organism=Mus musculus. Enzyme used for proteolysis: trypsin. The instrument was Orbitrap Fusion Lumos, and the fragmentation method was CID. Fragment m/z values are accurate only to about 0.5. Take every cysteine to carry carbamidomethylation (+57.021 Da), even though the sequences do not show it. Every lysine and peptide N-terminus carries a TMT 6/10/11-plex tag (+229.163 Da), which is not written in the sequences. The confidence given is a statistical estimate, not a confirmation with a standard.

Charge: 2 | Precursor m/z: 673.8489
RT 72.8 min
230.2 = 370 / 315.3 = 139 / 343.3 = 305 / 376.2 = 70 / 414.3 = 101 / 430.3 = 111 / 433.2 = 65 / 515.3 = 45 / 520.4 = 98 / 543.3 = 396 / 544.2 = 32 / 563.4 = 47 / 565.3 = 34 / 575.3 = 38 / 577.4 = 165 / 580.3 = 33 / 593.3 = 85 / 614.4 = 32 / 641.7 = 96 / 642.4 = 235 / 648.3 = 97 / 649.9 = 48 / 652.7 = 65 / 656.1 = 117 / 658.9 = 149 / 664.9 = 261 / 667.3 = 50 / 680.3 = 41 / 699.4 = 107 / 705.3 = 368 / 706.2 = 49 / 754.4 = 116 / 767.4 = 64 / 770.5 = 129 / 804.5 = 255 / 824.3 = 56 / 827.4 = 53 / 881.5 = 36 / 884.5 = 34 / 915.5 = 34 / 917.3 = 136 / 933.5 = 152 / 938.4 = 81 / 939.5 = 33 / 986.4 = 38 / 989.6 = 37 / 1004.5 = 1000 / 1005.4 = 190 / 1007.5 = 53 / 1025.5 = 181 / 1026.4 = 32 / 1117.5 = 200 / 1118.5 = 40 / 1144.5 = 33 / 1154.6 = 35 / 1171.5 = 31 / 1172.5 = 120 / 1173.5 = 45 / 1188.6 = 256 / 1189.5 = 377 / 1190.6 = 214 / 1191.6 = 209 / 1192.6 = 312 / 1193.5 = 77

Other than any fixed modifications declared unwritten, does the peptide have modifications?
None to report.

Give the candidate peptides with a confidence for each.
ISYSSGGGSFR
How sure: 99%

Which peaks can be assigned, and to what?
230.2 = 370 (?) / 315.3 = 139 (a1) / 343.3 = 305 (b1) / 376.2 = 70 (?) / 414.3 = 101 (?) / 430.3 = 111 (b2) / 433.2 = 65 (?) / 515.3 = 45 (?) / 520.4 = 98 (?) / 543.3 = 396 (?) / 544.2 = 32 (?) / 563.4 = 47 (?) / 565.3 = 34 (a3) / 575.3 = 38 (b3-18) / 577.4 = 165 (?) / 580.3 = 33 (y6) / 593.3 = 85 (b3) / 614.4 = 32 (?) / 641.7 = 96 (?) / 642.4 = 235 (?) / 648.3 = 97 (?) / 649.9 = 48 (?) / 652.7 = 65 (?) / 656.1 = 117 (?) / 658.9 = 149 (?) / 664.9 = 261 (precursor-18^2) / 667.3 = 50 (y7) / 680.3 = 41 (b4) / 699.4 = 107 (?) / 705.3 = 368 (?) / 706.2 = 49 (?) / 754.4 = 116 (y8) / 767.4 = 64 (b5) / 770.5 = 129 (?) / 804.5 = 255 (?) / 824.3 = 56 (b6) / 827.4 = 53 (?) / 881.5 = 36 (b7) / 884.5 = 34 (?) / 915.5 = 34 (?) / 917.3 = 136 (y9) / 933.5 = 152 (?) / 938.4 = 81 (b8) / 939.5 = 33 (b8 M+1) / 986.4 = 38 (y10-18) / 989.6 = 37 (?) / 1004.5 = 1000 (y10) / 1005.4 = 190 (y10 M+1) / 1007.5 = 53 (b9-18) / 1025.5 = 181 (b9) / 1026.4 = 32 (b9 M+1) / 1117.5 = 200 (?) / 1118.5 = 40 (?) / 1144.5 = 33 (?) / 1154.6 = 35 (b10-18) / 1171.5 = 31 (?) / 1172.5 = 120 (b10) / 1173.5 = 45 (b10 M+1) / 1188.6 = 256 (?) / 1189.5 = 377 (?) / 1190.6 = 214 (?) / 1191.6 = 209 (?) / 1192.6 = 312 (?) / 1193.5 = 77 (?)

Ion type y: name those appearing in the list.
y6, y7, y8, y9 and y10.

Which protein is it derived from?
Keratin, type II cytoskeletal 5 (Krt5, Q922U2), residues 71 to 81.

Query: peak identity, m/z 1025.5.
That peak, m/z 1025.5, is b9: the first 9 residues (ISYSSGGGS), charge 1+.

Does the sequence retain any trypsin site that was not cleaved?
Zero.